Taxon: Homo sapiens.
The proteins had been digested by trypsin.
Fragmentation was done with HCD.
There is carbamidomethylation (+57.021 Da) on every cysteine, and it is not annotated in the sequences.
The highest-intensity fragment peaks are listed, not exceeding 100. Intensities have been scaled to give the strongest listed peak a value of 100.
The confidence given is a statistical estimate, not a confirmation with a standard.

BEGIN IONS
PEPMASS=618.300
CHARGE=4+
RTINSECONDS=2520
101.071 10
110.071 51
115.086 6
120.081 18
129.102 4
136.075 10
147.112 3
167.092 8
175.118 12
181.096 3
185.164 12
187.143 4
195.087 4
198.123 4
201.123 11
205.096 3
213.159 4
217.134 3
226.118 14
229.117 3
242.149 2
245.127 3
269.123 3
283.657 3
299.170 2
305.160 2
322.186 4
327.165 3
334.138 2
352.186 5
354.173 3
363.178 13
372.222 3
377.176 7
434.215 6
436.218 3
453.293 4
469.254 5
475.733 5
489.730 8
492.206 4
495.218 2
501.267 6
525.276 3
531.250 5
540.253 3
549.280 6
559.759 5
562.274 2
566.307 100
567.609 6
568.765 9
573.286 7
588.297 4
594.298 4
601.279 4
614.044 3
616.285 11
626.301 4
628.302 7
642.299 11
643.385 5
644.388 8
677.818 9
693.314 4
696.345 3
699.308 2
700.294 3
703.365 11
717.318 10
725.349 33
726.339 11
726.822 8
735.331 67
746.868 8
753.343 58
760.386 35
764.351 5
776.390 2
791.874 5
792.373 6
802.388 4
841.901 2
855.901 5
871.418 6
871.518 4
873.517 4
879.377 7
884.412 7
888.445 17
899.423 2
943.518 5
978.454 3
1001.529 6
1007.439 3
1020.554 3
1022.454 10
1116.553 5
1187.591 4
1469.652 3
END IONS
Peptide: ERLGCHPQTGFADIQGHPFFR
Certainty: 98%
Mods: only the fixed ones
Matched intensity: 78%
Bond coverage: 15 of 20
Precursor neutral mass: 2469.171 Da
Peaks accounted for: imm. Q at 101.071, imm. H at 110.071, imm. F at 120.081, internal GH-28 at 167.092, y1 at 175.118, internal GH at 195.087, internal PQ-28 at 198.123, internal DI-28 at 201.123, internal GF at 205.096, internal PF-28 at 217.134, internal PQ at 226.118, internal DI at 229.117, internal IQ at 242.149, internal PF at 245.127, b2-17 at 269.123, y4^2 at 283.657, internal IQG at 299.170, y2-17 at 305.160, y2 at 322.186, internal PQT at 327.165, internal FAD at 334.138, y5^2 at 352.186, internal HPQ at 363.178, b6^2 at 377.176, y3 at 469.254, b8^2 at 489.730, y8^2 at 501.267, b9-18^2 at 531.250, b9^2 at 540.253, y4-17 at 549.280, b10-18^2 at 559.759, y4 at 566.307, b10^2 at 568.765, y15^3 at 573.286, y10^2 at 594.298, precursor-17^4 at 614.044, b5 at 616.285, b11^2 at 642.299, b12^2 at 677.818, y12^2 at 696.345, y5 at 703.365, a6 at 725.349, b13-17^2 at 726.822, b13^2 at 735.331, y13^2 at 746.868, b6 at 753.343, y6 at 760.386, b14^2 at 791.874, b14^2 isotope at 792.373, y14-17^2 at 802.388, b15^2 at 855.901, y7-17 at 871.418, b16^2 at 884.412, y7 at 888.445, b8 at 978.454, y8 at 1001.529, y9 at 1116.553, y10 at 1187.591, b13 at 1469.652